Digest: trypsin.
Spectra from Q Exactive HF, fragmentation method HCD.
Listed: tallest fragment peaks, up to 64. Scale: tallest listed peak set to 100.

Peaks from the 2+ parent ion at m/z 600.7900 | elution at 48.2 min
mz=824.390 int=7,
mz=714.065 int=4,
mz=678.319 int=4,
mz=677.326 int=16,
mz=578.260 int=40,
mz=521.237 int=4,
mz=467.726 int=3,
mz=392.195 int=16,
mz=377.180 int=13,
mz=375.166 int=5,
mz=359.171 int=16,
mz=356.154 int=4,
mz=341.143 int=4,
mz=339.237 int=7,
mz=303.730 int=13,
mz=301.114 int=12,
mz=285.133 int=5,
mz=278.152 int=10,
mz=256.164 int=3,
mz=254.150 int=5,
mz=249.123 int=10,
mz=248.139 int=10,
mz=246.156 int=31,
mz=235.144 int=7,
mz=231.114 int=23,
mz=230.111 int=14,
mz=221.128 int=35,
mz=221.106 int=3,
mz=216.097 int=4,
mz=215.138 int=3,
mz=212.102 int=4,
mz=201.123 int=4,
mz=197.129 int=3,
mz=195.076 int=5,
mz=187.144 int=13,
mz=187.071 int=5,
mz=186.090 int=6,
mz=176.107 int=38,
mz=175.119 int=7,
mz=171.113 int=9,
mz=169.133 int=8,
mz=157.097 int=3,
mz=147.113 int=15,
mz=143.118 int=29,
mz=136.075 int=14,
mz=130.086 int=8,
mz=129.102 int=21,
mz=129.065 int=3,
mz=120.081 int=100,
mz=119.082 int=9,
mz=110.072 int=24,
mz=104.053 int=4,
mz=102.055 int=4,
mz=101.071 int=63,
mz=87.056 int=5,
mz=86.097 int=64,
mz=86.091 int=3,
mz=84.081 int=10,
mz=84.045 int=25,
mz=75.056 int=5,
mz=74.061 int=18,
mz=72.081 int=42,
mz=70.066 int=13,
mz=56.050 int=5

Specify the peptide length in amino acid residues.
Residues: 10.

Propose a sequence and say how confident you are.
FTQFVGENMK, high

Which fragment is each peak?
  147.113 y1
  278.152 y2
  392.195 y3
  521.237 y4
  578.260 y5
  677.326 y6
  824.390 y7
  249.123 b2
  377.180 b3
  129.102 y1-H2O
  130.086 y1-NH3
  375.166 y3-NH3
  467.726 y8-H2O++
  231.114 b2-H2O
  359.171 b3-H2O
  221.128 a2
  301.114 internal-GEN
  72.081 imm(V)
  74.061 imm(T)
  84.045 imm(E-H2O)
  84.081 imm(K-NH3)
  87.056 imm(N)
  101.071 imm(Q)
  102.055 imm(E)
  104.053 imm(M)
  120.081 imm(F)

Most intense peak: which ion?
The ion observed at m/z 120.081 is imm(F). It represents the immonium ion of phenylalanine.

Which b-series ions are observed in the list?
b2 and b3.